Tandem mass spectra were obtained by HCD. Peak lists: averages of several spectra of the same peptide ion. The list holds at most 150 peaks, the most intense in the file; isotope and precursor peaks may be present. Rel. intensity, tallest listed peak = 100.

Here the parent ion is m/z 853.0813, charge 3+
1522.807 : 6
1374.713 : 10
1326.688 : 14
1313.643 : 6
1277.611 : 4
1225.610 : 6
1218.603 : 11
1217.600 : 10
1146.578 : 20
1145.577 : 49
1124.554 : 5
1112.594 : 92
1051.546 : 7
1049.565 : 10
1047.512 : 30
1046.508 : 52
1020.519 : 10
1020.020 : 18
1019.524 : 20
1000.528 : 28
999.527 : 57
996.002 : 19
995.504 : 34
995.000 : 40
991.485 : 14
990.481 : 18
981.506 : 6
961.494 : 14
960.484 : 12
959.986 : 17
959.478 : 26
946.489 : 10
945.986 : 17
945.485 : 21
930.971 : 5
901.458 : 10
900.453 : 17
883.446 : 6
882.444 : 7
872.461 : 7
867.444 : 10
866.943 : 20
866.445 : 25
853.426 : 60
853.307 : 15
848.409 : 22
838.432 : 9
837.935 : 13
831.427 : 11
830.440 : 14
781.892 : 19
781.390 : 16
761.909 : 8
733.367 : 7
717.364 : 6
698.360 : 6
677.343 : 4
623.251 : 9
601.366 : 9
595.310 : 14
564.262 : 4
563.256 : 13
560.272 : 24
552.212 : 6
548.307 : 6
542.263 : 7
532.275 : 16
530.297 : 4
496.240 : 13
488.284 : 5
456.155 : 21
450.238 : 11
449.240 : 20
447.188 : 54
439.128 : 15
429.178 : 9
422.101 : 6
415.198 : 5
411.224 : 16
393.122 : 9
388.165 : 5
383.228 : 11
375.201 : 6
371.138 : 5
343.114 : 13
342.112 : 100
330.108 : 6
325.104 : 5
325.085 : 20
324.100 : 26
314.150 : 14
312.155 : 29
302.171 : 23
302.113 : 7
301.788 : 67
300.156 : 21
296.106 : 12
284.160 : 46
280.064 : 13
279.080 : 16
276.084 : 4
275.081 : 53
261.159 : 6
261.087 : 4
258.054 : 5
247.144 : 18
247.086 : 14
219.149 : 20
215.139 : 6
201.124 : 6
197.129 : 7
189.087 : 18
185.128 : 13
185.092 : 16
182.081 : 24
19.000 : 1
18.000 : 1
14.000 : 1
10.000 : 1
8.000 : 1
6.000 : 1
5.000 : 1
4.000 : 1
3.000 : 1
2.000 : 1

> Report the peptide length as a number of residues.
Residue count: 22.

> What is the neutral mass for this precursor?
Neutral mass = 3 × (m/z − 1.00728) = 2556.222 Da.

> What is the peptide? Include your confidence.
STIFVQSHVPEHAQLGWALNC[Carbamidomethyl]Y (secure)

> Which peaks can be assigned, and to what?
- 182.08: y1
- 189.09: b2
- 284.16: b3-H2O
- 302.17: b3
- 324.10: y2-H2O
- 325.10: y2-H2O M+1
- 342.11: y2
- 343.11: y2 M+1
- 375.20: int(FVQ)
- 388.17: int(LNC[Carbamidomethyl])
- 439.13: y3-NH3
- 449.24: b4
- 450.24: b4 M+1
- 456.16: y3
- 488.28: int(IFVQ)
- 530.30: b5-H2O
- 548.31: b5
- 552.21: y4-NH3
- 563.26: int(PEHAQ)
- 564.26: int(PEHAQ) M+1
- 623.25: y5-NH3
- 717.36: b13++
- 781.39: b14++
- 781.89: b14++ M+1
- 837.94: b15++
- 838.43: b15++ M+1
- 866.45: b16++
- 866.94: b16++ M+1
- 867.44: b16++ M+2
- 872.46: a8
- 882.44: b8-H2O
- 883.45: b8-H2O M+1
- 900.45: b8
- 901.46: b8 M+1
- 959.48: b17++
- 959.99: b17++ M+1
- 960.48: b17++ M+2
- 981.51: b9-H2O
- 995.00: b18++
- 995.50: b18++ M+1
- 996.00: b18++ M+2
- 999.53: b9
- 1000.53: b9 M+1
- 1051.55: b19++
- 1225.61: b11

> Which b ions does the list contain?
b2, b3, b4, b5, b8, b9, b11, b13, b14, b15, b16, b17, b18 and b19.

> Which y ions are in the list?
y1, y2 and y3.

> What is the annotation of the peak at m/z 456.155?
m/z 456.155 is y3: the last 3 residues (NCY), charge 1+.